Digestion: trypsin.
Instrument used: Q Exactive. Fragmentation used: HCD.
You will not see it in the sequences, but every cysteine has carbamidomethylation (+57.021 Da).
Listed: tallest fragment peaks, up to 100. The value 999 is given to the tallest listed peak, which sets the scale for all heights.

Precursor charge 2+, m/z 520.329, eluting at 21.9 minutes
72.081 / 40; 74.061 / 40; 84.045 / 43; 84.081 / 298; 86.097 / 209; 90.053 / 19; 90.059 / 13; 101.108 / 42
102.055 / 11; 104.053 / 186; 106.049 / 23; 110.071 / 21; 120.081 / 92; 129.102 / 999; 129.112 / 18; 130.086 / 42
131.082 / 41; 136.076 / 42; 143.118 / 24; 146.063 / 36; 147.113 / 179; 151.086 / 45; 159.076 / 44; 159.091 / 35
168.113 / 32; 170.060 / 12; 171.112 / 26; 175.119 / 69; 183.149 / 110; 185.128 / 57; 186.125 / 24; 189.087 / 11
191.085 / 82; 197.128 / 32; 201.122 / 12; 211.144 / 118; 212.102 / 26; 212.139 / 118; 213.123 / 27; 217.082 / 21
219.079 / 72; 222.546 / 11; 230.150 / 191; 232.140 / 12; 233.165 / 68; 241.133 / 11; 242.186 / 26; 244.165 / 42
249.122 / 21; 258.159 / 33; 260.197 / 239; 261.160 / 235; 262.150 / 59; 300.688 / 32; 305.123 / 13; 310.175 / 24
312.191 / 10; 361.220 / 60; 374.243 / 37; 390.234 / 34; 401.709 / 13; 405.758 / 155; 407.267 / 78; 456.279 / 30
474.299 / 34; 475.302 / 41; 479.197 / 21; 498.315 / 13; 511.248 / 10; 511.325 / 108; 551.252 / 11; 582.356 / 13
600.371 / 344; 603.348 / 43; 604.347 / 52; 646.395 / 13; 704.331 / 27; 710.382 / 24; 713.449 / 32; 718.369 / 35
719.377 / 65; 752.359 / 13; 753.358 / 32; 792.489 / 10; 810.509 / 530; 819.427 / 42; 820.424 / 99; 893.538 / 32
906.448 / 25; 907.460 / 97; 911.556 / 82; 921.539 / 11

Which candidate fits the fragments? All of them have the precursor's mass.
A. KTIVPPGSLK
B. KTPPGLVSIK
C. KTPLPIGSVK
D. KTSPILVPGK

KTPLPIGSVK (C).

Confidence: 99%
What each peak is:
72.08,V immonium
74.06,T immonium
84.08,K-NH3 immonium
86.10,L/I immonium
101.11,a(1)
129.10,y(1)-H2O
130.09,y(1)-NH3
147.11,y(1)
212.14,b(2)-H2O
213.12,b(2)-NH3
230.15,b(2)
300.69,y(6)(2+)
310.18,b(3)-NH3
312.19,internal TPL
390.23,y(4)
405.76,y(8)(2+)
456.28,y(9)(2+)
511.33,parent-H2O(2+)
582.36,y(6)-H2O
600.37,y(6)
713.45,y(7)
810.51,y(8)
893.54,b(9)
911.56,y(9)